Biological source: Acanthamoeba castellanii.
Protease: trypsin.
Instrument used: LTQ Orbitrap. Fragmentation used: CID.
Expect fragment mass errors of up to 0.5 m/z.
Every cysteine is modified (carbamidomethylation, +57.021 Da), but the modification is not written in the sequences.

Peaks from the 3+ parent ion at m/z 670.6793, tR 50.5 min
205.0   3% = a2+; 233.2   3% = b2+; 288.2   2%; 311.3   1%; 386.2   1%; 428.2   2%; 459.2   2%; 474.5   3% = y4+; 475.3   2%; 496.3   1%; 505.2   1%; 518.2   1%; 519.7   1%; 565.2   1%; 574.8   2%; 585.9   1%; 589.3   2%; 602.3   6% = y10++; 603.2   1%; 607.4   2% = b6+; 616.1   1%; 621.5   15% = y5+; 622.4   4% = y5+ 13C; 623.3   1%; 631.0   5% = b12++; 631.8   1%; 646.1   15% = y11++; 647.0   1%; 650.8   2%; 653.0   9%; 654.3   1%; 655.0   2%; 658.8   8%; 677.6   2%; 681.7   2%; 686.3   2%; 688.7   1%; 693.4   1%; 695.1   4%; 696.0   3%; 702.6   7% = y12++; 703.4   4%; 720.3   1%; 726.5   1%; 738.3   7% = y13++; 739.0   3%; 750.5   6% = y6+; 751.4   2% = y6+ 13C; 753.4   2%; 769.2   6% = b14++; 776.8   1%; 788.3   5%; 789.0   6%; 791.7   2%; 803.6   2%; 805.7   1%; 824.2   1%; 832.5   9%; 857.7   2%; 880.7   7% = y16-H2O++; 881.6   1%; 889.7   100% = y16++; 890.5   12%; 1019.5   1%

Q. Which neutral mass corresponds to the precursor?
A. Mass (neutral) 2009.016 Da, computed as (m/z − 1.00728) × 3.

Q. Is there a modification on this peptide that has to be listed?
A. Nope.

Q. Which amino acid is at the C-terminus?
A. Arginine (R).

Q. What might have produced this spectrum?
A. TMDSTALSPDKLEFSVLR
Confidence: confident, 99%

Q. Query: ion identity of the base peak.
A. Ion: y16++. m/z: 889.7. Corresponds to the last 16 residues (DSTALSPDKLEFSVLR), charge 2+.